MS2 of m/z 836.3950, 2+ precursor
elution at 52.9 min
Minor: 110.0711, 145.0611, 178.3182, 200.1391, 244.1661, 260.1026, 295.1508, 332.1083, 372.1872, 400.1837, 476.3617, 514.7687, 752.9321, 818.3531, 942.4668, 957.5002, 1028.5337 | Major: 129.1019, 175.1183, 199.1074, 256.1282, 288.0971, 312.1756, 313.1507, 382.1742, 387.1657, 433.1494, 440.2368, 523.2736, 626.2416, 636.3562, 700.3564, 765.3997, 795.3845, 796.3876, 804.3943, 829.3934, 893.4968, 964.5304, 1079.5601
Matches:
1) [Formyl]-LGGGSEDAKEIM[Oxidation]QHR | probable
Modified residues: formylation on the N-terminus and oxidation on M12
Chemical formula: C67H110N22O26S
Calculated monoisotopic mass: 1670.7682 Da
Error: +4.3 ppm
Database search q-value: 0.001
Annotation:
mz,ion
175.1183,y1
312.1756,y2
440.2368,y3
700.3564,y5
829.3934,y6
957.5002,y7
1028.5337,y8
514.7687,y8^2+
199.1074,b2
256.1282,b3
313.1507,b4
400.1837,b5
295.1508,y2-NH3
523.2736,y4-CH4SO
636.3562,y5-CH4SO
765.3997,y6-CH4SO
893.4968,y7-CH4SO
964.5304,y8-CH4SO
1079.5601,y9-CH4SO
382.1742,b5-H2O
626.2416,b7-H2O
372.1872,a5
804.3943,prec-CH4SO^2+
145.0611,int. GS
200.1391,int. AK
332.1083,int. SED
110.0711,imm H

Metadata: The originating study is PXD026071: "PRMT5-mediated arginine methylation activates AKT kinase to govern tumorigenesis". Species sampled: Homo sapiens. Recorded for this sample: strain: HEK293T; material: cells; genotype: HA-AKT1 overexpression; time: 48 h post transfection; extract: HA immunoprecipitation, AKT1 gel band. Digest: trypsin. Instrument used: Orbitrap Fusion Lumos. Fragmentation used: HCD.